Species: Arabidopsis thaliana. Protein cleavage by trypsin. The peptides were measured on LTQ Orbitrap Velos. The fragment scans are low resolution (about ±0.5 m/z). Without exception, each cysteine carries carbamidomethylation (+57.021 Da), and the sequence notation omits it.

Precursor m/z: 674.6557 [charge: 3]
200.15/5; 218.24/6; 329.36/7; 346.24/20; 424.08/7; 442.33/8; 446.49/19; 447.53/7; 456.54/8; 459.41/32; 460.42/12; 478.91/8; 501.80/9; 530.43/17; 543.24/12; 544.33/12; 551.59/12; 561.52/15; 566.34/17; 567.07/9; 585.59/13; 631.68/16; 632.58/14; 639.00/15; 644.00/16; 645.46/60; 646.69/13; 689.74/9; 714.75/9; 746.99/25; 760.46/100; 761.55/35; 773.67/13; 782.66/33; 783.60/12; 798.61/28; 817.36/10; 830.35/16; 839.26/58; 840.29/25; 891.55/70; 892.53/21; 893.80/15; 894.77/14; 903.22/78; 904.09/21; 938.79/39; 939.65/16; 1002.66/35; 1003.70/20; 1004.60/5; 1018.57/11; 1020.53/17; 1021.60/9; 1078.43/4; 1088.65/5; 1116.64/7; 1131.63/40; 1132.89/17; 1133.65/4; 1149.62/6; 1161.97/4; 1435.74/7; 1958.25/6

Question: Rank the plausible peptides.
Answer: KTAFIDYYEMDDALQAK
Probability: 99%

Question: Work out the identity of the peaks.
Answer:
* 218.24 = y2
* 346.24 = y3
* 459.41 = y4
* 530.43 = y5
* 645.46 = y6
* 760.46 = y7
* 891.55 = y8
* 446.49 = y8^2+
* 1020.53 = y9
* 561.52 = b5
* 1002.66 = b8
* 1131.63 = b9
* 566.34 = b9^2+
* 631.68 = b10^2+
* 689.74 = b11^2+
* 746.99 = b12^2+
* 782.66 = b13^2+
* 839.26 = b14^2+
* 903.22 = b15^2+
* 938.79 = b16^2+
* 200.15 = y2-H2O
* 329.36 = y3-NH3
* 442.33 = y4-NH3
* 544.33 = b5-NH3
* 773.67 = b13-H2O^2+
* 501.80 = b8^2+ or y9-H2O^2+
* 460.42 = y4 isotope
* 761.55 = y7 isotope
* 892.53 = y8 isotope
* 1003.70 = b8 isotope
* 1021.60 = y9 isotope